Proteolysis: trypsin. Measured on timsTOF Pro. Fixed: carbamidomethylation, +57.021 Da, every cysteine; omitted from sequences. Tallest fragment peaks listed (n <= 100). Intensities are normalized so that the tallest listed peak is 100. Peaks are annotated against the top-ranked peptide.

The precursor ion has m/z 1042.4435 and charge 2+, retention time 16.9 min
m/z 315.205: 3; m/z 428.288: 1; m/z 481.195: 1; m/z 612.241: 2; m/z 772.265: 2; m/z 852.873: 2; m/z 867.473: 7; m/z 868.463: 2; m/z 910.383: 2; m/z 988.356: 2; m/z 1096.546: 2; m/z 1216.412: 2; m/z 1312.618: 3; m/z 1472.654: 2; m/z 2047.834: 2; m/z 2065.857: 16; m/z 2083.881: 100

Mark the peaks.
ion	m/z
y3	315.205
y4	428.288
b4	481.195
b5	612.241
b6	772.265
y15²⁺	852.873
y8	867.473
y16²⁺	910.383
b8	988.356
y10	1096.546
y12	1312.618
y13	1472.654
precursor	2083.881

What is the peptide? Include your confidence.
TYDTMCTN(deam)NDPNNNLPAK (good)